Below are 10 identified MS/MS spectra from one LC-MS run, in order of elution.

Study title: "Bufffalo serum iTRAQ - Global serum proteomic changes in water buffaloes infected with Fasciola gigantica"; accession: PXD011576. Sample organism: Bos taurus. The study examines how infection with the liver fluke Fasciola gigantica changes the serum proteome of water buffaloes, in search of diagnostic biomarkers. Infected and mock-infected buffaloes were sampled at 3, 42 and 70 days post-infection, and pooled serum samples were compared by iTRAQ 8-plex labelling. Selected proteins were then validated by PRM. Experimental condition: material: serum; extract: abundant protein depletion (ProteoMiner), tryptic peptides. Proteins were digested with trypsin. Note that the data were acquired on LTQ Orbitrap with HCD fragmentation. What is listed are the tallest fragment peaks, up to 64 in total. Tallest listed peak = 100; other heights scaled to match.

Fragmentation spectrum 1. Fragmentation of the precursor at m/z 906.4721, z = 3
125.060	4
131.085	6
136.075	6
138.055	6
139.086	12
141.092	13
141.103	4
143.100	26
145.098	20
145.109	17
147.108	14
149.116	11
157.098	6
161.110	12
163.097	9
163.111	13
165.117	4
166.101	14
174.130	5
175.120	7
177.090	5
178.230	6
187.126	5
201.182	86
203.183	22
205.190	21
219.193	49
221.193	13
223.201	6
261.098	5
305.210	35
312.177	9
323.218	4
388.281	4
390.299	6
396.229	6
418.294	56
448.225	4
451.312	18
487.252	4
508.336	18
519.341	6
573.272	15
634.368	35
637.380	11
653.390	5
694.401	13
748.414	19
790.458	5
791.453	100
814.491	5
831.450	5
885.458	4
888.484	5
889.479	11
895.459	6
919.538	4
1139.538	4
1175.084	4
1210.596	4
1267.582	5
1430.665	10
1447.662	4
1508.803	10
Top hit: [+304.2054]-ITDNM[+15.9949]FC[+58.0055]AGYK[+304.2054]PGEGK[+304.2054] [very likely]
Protein's organism: Bos taurus
Labelled peaks: 136.08 -> imm(Y) | 305.21 -> tag ion | 390.30 -> a1 | 396.23 -> y5(2+) | 418.29 -> b1 | 451.31 -> y1 | 508.34 -> y2 | 519.34 -> b2 | 634.37 -> b3 | 637.38 -> y3 | 653.39 -> int(GYK[+304.2054]) | 694.40 -> y4 | 748.41 -> b4 | 791.45 -> y5 | 831.45 -> b5-CH4SO | 1267.58 -> b9-CH4SO

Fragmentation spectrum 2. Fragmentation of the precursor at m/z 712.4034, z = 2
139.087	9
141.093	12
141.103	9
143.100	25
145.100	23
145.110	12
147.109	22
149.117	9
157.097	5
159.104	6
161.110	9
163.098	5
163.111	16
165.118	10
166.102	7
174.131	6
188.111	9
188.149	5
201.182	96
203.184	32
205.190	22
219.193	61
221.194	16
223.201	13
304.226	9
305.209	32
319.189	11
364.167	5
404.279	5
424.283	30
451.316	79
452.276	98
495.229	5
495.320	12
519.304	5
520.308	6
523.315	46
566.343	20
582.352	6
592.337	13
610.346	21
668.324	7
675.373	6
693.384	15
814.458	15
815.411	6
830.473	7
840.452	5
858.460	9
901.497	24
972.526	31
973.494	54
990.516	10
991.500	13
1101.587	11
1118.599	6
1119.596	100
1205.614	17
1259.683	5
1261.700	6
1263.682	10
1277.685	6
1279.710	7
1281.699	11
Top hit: [iTRAQ8plex]-FASTFDK[iTRAQ8plex] [very likely]
Chemical formula: C52[13C]14H102N14[15N]2O18 | Calculated monoisotopic mass: 1422.7968 Da | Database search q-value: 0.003 | Protein's organism: Bos taurus
Labelled peaks: 305.21 -> tag ion | 424.28 -> a1 | 451.32 -> y1 | 452.28 -> b1 | 495.32 -> a2 | 523.32 -> b2 | 566.34 -> y2 | 582.35 -> a3 | 592.34 -> b3-H2O | 610.35 -> b3 | 693.38 -> b4-H2O | 814.46 -> y4 | 830.47 -> a5 | 840.45 -> b5-H2O | 858.46 -> b5 | 901.50 -> y5 | 972.53 -> y6 | 973.49 -> b6

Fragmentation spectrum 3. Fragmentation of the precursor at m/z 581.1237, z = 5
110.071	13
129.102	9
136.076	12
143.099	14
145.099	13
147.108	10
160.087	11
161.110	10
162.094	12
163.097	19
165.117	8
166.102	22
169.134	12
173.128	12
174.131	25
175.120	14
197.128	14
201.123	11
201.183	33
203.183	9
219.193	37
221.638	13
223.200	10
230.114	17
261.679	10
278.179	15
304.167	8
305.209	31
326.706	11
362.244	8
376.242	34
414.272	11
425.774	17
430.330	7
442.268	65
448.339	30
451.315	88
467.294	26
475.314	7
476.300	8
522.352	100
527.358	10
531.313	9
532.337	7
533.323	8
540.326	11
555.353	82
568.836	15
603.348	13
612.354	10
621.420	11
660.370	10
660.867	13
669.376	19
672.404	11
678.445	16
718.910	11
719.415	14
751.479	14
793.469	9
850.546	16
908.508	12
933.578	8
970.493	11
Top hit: [iTRAQ8plex]-HIPVVTQGSNVQSLTQDDGVAK[iTRAQ8plex] [near certain]
Chemical formula: C111[13C]14H209N35[15N]2O41 | Calculated monoisotopic mass: 2900.5817 Da | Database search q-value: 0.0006 | Protein's organism: Bos taurus
Labelled peaks: 110.07 -> imm(H) | 169.13 -> int(PV-CO) | 173.13 -> int(VT-CO) | 197.13 -> int(PV) | 201.12 -> int(VT) | 221.64 -> b1(2+) | 230.11 -> int(TQ) | 261.68 -> y2(2+) | 278.18 -> b2(2+) | 305.21 -> tag ion | 326.71 -> b3(2+) | 376.24 -> b4(2+) | 414.27 -> a1 | 425.77 -> b5(2+) | 442.27 -> b1 | 451.32 -> y1 | 467.29 -> b6-H2O(2+) | 476.30 -> b6(2+) | 522.35 -> y2 | 527.36 -> a2 | 531.31 -> b7-H2O(2+) | 540.33 -> b7(2+) | 555.35 -> b2 | 568.84 -> b8(2+) | 603.35 -> b9-H2O(2+) | 612.35 -> b9(2+) | 621.42 -> y3 | 660.37 -> b10-H2O(2+) | 660.87 -> b10-NH3(2+) | 669.38 -> b10(2+) | 678.45 -> y4 | 718.91 -> b11(2+) | 719.42 -> b11(2+)+i | 751.48 -> b4 | 793.47 -> y5 | 850.55 -> b5 | 908.51 -> y6 | 933.58 -> b6-H2O

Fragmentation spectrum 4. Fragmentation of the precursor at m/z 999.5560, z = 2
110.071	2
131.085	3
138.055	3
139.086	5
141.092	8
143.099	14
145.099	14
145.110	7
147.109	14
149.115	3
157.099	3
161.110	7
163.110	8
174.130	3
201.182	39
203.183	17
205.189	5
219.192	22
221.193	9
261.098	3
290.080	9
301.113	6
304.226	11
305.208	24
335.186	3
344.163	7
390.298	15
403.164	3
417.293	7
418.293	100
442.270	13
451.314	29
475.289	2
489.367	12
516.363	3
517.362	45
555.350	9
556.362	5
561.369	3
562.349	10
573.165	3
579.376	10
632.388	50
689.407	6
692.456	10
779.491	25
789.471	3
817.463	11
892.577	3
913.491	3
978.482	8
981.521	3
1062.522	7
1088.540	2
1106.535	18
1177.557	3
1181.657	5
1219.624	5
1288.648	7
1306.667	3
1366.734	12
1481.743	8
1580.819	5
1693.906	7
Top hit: [+304.2054]-LVDGQC[+58.0055]QISLQK[+304.2054] [very likely]
Labelled peaks: 290.08 -> int(QC[+58.0055]) | 301.11 -> int(DGQ) | 305.21 -> tag ion | 390.30 -> a1 | 403.16 -> int(C[+58.0055]QI) | 418.29 -> b1 | 451.31 -> y1 | 489.37 -> a2 | 517.36 -> b2 | 562.35 -> y2-NH3 | 579.38 -> y2 | 632.39 -> b3 | 689.41 -> b4 | 692.46 -> y3 | 779.49 -> y4 | 789.47 -> a5 | 817.46 -> b5 | 892.58 -> y5 | 978.48 -> b6 | 1088.54 -> b7-H2O | 1106.54 -> b7 | 1181.66 -> y7 | 1219.62 -> b8 | 1288.65 -> b9-H2O | 1306.67 -> b9 | 1366.73 -> y9 | 1481.74 -> y10 | 1580.82 -> y11

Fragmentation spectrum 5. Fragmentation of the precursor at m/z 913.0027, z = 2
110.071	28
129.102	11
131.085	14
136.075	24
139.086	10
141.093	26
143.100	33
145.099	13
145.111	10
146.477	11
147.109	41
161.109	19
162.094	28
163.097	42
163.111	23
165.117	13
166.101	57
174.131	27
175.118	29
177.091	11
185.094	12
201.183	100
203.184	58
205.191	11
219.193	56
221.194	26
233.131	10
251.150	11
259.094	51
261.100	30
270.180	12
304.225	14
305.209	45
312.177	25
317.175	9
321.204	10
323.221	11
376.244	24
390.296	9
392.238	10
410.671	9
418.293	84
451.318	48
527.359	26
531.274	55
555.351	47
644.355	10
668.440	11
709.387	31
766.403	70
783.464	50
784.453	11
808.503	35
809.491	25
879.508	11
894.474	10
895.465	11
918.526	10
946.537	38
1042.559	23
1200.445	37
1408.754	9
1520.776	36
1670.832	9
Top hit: [+304.2054]-LHLDYIGPC[+58.0055]K[+304.2054] [very likely]
Protein's organism: Bos taurus
Labelled peaks: 110.07 -> imm(H) | 136.08 -> imm(Y) | 390.30 -> a1 | 418.29 -> b1 | 451.32 -> y1 | 527.36 -> a2 | 555.35 -> b2 | 668.44 -> b3 | 709.39 -> y3 | 766.40 -> y4 | 783.46 -> b4 | 879.51 -> y5 | 946.54 -> b5 | 1042.56 -> y6

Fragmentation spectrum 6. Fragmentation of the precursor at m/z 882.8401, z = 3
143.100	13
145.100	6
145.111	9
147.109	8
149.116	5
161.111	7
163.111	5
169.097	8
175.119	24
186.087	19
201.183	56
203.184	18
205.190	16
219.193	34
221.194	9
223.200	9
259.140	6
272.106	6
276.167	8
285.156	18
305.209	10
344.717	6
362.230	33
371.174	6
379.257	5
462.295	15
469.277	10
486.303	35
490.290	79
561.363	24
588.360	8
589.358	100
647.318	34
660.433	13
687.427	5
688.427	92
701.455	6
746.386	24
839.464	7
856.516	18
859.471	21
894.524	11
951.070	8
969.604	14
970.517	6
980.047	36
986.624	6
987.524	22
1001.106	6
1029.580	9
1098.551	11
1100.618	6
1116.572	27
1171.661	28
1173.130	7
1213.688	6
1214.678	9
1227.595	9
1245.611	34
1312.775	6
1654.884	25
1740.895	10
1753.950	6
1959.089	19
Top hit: [+304.2054]-GQVVPALK[+304.2054]EEQLVC[+58.0055]PITR [very likely]
Protein's organism: Bos taurus
Labelled peaks: 169.10 -> int(PA) | 175.12 -> y1 | 259.14 -> y2-NH3 | 276.17 -> y2 | 362.23 -> b1 | 462.30 -> a2 | 469.28 -> y4-NH3 | 486.30 -> y4 | 490.29 -> b2 | 561.36 -> a3 | 589.36 -> b3 | 647.32 -> y5 | 660.43 -> a4 | 688.43 -> b4 | 701.46 -> b8(2+) | 746.39 -> y6 | 839.46 -> y11(2+) | 856.52 -> b6 | 859.47 -> y7 | 894.52 -> b11(2+) | 951.07 -> b12(2+) | 969.60 -> b7 | 980.05 -> y14(2+) | 987.52 -> y8 | 1029.58 -> y15(2+) | 1098.55 -> y9-H2O | 1116.57 -> y9 | 1227.60 -> y10-H2O | 1245.61 -> y10 | 1959.09 -> y14

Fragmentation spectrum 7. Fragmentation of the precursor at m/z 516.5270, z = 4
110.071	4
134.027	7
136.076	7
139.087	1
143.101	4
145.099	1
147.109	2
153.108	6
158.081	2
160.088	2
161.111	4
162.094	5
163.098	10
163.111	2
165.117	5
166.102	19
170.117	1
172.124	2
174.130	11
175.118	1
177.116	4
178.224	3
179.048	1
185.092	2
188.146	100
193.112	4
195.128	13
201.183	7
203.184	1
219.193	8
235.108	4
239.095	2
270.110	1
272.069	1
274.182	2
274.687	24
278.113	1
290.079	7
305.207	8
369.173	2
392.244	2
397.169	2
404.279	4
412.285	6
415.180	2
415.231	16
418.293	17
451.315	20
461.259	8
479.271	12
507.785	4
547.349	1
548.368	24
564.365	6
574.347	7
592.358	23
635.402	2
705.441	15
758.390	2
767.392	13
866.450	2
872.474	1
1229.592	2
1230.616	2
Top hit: [+304.2054]-SSLIC[+58.0055]QATDFSPK[+304.2054] [very likely]
Labelled peaks: 274.69 -> y2(2+) | 392.24 -> b1 | 451.32 -> y1 | 461.26 -> b2-H2O | 479.27 -> b2 | 548.37 -> y2 | 564.37 -> a3 | 574.35 -> b3-H2O | 592.36 -> b3 | 635.40 -> y3 | 705.44 -> b4 | 866.45 -> b5

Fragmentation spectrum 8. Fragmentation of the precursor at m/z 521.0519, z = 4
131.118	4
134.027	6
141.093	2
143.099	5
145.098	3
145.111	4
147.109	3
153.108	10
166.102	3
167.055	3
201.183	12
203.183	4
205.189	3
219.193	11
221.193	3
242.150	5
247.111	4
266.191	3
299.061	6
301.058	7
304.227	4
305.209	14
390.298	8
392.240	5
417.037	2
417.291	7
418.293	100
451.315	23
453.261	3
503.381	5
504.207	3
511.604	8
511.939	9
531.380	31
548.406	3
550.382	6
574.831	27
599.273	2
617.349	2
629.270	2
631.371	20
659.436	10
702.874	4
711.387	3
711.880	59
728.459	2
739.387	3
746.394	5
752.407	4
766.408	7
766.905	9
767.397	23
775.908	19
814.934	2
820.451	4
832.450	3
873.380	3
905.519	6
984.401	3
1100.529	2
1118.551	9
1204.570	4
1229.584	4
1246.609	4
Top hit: [+304.2054]-LLQC[+58.0055]LSRPEEVK[+304.2054] [very likely]
Protein's organism: Bos taurus
Labelled peaks: 242.15 -> int(LQ) | 305.21 -> tag ion | 390.30 -> a1 | 418.29 -> b1 | 451.32 -> y1 | 453.26 -> y5(2+) | 503.38 -> a2 | 531.38 -> b2 | 550.38 -> y2 | 574.83 -> y7(2+) | 631.37 -> y8(2+) | 659.44 -> b3 | 702.87 -> y9-H2O(2+) | 711.88 -> y9(2+) | 766.41 -> b10(2+) | 766.91 -> y10-H2O(2+) | 767.40 -> y10-NH3(2+) | 775.91 -> y10(2+) | 820.45 -> b4 | 832.45 -> y11(2+) | 905.52 -> y5

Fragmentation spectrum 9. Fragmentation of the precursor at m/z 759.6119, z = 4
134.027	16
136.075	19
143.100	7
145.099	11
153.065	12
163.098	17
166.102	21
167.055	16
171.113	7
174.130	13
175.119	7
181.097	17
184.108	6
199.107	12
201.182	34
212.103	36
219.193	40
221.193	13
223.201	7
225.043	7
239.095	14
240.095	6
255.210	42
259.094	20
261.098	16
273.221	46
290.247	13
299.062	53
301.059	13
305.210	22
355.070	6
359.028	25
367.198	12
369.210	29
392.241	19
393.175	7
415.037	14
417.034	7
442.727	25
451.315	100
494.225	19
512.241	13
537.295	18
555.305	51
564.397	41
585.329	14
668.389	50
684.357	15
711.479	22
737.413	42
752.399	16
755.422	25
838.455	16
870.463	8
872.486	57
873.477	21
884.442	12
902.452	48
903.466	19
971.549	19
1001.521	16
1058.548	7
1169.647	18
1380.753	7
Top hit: [+304.2054]-SYLSM[+15.9949]VGSC[+58.0055]C[+58.0055]TSPNPTVC[+58.0055]FLK[+304.2054] [very likely]
Labelled peaks: 136.08 -> imm(Y) | 171.11 -> int(PT-CO) | 181.10 -> int(PT-H2O) | 184.11 -> int(PN-CO) | 199.11 -> int(PT) | 212.10 -> int(PN) | 305.21 -> tag ion | 392.24 -> b1 | 451.32 -> y1 | 537.30 -> b2-H2O | 555.31 -> b2 | 564.40 -> y2 | 585.33 -> y7(2+) | 668.39 -> b3 | 711.48 -> y3 | 737.41 -> b4-H2O | 755.42 -> b4 | 838.46 -> b5-CH4SO | 872.49 -> y4 | 884.44 -> b5-H2O | 902.45 -> b5 | 971.55 -> y5 | 1001.52 -> b6 | 1058.55 -> b7 | 1169.65 -> y7 | 1380.75 -> y9

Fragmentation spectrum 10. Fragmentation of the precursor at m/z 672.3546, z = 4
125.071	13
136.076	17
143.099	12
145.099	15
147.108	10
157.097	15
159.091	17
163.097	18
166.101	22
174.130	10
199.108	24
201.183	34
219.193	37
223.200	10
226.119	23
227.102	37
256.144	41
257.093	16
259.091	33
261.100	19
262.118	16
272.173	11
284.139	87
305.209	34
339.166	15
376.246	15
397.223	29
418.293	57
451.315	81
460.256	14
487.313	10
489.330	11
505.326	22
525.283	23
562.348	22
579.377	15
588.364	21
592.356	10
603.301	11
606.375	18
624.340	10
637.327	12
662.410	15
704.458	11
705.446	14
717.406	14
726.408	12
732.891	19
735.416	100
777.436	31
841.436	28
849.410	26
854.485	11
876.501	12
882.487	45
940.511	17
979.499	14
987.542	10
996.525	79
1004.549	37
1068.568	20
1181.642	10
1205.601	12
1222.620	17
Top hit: [iTRAQ8plex]-LSTEFNPEPWIQVDM[Oxidation]QK[iTRAQ8plex] [near certain]
Chemical formula: C107[13C]14H188N28[15N]2O36S | Calculated monoisotopic mass: 2685.3934 Da | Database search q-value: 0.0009 | Protein's organism: Bos taurus
Labelled peaks: 159.09 -> imm(W) | 199.11 -> int(PE-CO) | 227.10 -> int(PE) | 256.14 -> int(PW-CO) | 262.12 -> int(FN) | 284.14 -> int(PW) | 305.21 -> tag ion | 397.22 -> int(PWI) | 418.29 -> b1 | 451.32 -> y1 | 487.31 -> b2-H2O | 505.33 -> b2 | 525.28 -> int(PWIQ) | 562.35 -> y2-NH3 | 579.38 -> y2 | 588.36 -> b3-H2O | 606.38 -> b3 | 662.41 -> y3-CH4SO | 717.41 -> b4-H2O | 726.41 -> y3 | 732.89 -> y9(2+) | 735.42 -> b4 | 777.44 -> y4-CH4SO | 841.44 -> y4 | 854.49 -> a5 | 876.50 -> y5-CH4SO | 882.49 -> b5 | 940.51 -> y5 | 979.50 -> b6-NH3 | 996.53 -> b6 | 1068.57 -> y6 | 1181.64 -> y7 | 1205.60 -> b8-NH3 | 1222.62 -> b8